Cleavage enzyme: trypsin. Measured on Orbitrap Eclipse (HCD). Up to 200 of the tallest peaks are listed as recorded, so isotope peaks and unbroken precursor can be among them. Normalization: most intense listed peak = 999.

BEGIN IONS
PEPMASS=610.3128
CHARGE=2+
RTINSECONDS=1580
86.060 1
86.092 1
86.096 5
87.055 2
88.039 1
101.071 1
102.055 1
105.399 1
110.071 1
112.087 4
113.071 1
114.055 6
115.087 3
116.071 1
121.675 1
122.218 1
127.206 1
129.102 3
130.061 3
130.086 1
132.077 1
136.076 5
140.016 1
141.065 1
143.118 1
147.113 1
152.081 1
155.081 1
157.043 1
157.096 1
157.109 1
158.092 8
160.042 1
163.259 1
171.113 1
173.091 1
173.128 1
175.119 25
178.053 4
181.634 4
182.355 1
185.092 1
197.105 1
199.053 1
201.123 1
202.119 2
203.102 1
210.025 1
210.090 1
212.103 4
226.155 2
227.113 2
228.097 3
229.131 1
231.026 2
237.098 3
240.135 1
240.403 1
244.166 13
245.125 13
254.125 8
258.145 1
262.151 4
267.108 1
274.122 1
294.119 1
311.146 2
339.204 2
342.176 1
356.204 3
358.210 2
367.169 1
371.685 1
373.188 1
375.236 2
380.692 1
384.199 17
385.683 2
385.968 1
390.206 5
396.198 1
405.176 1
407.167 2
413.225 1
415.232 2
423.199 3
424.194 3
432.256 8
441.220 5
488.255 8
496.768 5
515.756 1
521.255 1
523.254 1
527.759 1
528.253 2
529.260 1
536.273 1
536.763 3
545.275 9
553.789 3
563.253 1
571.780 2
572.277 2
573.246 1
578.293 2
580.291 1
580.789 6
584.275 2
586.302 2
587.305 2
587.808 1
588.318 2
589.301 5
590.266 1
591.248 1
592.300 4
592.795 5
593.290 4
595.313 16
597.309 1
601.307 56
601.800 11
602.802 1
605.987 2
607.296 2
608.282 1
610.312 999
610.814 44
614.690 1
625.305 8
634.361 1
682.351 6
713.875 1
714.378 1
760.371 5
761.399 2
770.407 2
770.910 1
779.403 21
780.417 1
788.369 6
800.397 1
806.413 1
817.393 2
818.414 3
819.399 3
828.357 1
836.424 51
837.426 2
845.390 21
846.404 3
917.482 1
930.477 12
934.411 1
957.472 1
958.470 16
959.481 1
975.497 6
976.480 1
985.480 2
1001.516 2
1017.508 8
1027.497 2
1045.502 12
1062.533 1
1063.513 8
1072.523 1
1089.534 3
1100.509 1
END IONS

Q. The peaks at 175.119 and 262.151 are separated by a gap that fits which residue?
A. That is a gap of 87.032, so it matches serine (S) (residue mass 87.032).

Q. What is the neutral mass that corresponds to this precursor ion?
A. The neutral mass is 1218.611 Da, from (m/z − 1.00728) × 2.

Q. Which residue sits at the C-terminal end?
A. Arginine (R)

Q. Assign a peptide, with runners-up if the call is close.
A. (+42.01)-ANRGPSYGLSR
ID confidence: confident

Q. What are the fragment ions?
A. 86.060 (a1), 86.096 (L/I immonium), 87.055 (N immonium), 112.087 (R-17 immonium), 114.055 (b1), 136.076 (Y immonium), 143.118 (internal-GL-28), 155.081 (internal-GP), 157.096 (internal-PS-28), 157.109 (y1-18), 158.092 (y1-17), 171.113 (internal-GL), 173.128 (internal-LS-28), 175.119 (y1), 185.092 (internal-PS), 201.123 (internal-LS), 210.090 (b2-18), 228.097 (b2), 240.135 (internal-GLS-18), 245.125 (y2-17), 258.145 (internal-GLS), 262.151 (y2), 356.204 (a3), 358.210 (y3-17), 367.169 (b3-17), 375.236 (y3), 384.199 (b3), 385.683 (b7-18^2), 390.206 (y7^2), 405.176 (internal-GPSY), 413.225 (a4), 415.232 (y4-17), 423.199 (b8^2), 424.194 (b4-17), 432.256 (y4), 441.220 (b4), 488.255 (y9-17^2), 496.768 (y9^2), 523.254 (b10^2), 545.275 (y10-17^2), 553.789 (y10^2), 578.293 (y5-17), 597.309 (a6), 601.307 (precursor-18^2), 601.800 (precursor-17^2), 607.296 (b6-18), 608.282 (b6-17), 610.312 (precursor^2), 610.814 (precursor^2 iso1), 625.305 (b6), 682.351 (y6), 760.371 (a7), 761.399 (y7-18), 779.403 (y7), 788.369 (b7), 817.393 (a8), 818.414 (y8-18), 819.399 (y8-17), 828.357 (b8-17), 836.424 (y8), 837.426 (y8 iso1), 845.390 (b8), 930.477 (a9), 958.470 (b9), 959.481 (b9 iso1), 975.497 (y9-17), 1017.508 (a10), 1027.497 (b10-18), 1045.502 (b10), 1089.534 (y10-17)